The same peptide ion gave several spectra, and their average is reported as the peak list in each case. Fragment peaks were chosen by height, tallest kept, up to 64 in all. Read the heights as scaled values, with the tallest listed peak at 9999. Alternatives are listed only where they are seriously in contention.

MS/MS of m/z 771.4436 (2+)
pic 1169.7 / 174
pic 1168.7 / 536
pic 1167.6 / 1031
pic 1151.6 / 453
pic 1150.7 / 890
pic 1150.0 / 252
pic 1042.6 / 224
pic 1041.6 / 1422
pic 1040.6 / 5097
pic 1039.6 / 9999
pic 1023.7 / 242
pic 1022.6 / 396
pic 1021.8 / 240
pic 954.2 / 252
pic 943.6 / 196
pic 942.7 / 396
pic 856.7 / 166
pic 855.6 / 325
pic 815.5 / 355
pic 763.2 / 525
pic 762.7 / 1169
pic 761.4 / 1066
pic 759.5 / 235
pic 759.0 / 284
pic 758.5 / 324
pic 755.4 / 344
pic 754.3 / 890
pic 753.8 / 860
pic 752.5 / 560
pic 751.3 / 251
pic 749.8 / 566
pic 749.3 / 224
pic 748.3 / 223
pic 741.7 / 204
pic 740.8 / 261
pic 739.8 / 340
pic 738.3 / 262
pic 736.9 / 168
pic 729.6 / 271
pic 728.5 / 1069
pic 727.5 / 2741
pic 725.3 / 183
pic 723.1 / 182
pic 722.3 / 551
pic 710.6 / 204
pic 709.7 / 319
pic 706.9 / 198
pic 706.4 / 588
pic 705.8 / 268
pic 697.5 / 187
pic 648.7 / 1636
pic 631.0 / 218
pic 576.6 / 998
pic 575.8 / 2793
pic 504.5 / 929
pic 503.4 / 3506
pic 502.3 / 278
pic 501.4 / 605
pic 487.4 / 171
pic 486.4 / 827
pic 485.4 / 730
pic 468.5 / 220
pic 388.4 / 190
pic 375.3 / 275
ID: VFKQPSKPEIVNR, probability 99%
Modifications: none
Peak labels: b3 = 375.3, b4-H2O = 485.4, b4-NH3 = 486.4, b4-NH3 M+1 = 487.4, y4 = 501.4, b4 = 503.4, b4 M+1 = 504.5, y11++ = 648.7, y6 = 727.5, y6 M+1 = 728.5, p-H2O++ = 762.7, b7 = 815.5, y7 = 855.6, y7 M+1 = 856.7, y8 = 942.7, y8 M+1 = 943.6, y9-NH3 = 1022.6, y9 = 1039.6, y9 M+1 = 1040.6, y10-NH3 = 1150.7, y10-NH3 M+1 = 1151.6, y10 = 1167.6, y10 M+1 = 1168.7

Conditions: Organism of origin: Rattus norvegicus. Fragmentation type: CID. Fragment tolerance: 0.5 m/z.